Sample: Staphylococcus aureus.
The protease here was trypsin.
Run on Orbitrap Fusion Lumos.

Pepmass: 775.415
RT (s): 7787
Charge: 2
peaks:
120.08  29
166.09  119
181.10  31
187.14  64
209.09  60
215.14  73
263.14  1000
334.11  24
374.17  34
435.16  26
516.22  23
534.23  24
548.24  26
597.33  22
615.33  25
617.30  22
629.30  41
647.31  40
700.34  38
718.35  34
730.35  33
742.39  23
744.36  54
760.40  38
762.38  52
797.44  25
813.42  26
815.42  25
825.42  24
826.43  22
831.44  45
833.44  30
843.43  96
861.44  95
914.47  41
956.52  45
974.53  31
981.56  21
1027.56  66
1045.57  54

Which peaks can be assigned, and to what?
ion	m/z
y1 +F	166.09
y2 +P	263.14
b2 +TL	215.14
b6	615.33
b7 +M[+15.9949]	762.38
b8 +V	861.44
b9 +L	974.53
b10 +A	1045.57
y3-H2O	374.17
b6-H2O	597.33
b7-H2O	744.36
b8-CH4SO	797.44
b8-H2O	843.43
b9-H2O	956.52
b10-CH4SO	981.56
b10-H2O	1027.56
a2	187.14
a8	833.44
int. EGM[+15.9949]	334.11
int. TEGM[+15.9949]	435.16
imm(F)	120.08

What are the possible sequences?
TLLTEGM[+15.9949]VLAIEPF
Match confidence: 99%
Other candidates: n/a

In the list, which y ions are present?
y1 and y2.